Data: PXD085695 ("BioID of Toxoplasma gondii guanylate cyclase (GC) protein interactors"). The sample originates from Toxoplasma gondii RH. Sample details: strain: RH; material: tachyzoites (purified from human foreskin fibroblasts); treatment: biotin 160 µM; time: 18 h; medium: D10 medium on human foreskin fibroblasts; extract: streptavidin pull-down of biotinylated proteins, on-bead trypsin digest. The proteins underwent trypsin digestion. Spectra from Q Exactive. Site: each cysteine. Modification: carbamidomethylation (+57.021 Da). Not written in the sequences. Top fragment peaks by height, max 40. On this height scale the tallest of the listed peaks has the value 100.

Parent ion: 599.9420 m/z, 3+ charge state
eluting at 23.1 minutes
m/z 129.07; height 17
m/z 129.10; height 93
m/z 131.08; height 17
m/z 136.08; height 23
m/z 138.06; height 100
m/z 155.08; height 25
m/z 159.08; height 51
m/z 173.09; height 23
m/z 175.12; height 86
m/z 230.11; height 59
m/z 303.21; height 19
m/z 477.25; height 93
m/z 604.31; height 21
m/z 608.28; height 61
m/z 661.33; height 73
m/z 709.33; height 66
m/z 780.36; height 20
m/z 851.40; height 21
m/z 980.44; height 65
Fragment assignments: 129.07 (int. GA), 131.08 (a2), 155.08 (int. AT-H2O), 159.08 (b2), 173.09 (int. AT), 175.12 (y1), 230.11 (b3), 477.25 (y4), 608.28 (y5), 709.33 (y6), 780.36 (y7), 851.40 (y8)
Candidate peptides:
1. TGAASTQAGSDAATMNSTR: strong
Theoretical neutral mass: 1796.7959 Da | Backbone bonds with an ion: 8 of 18 | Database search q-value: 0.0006 | Source protein: Splicing factor U2AF family SnRNP auxilary factor large subunit, RRM domain-containing protein (BN1205_010950, A0A125YLP2) | Observed mass: 1796.804 Da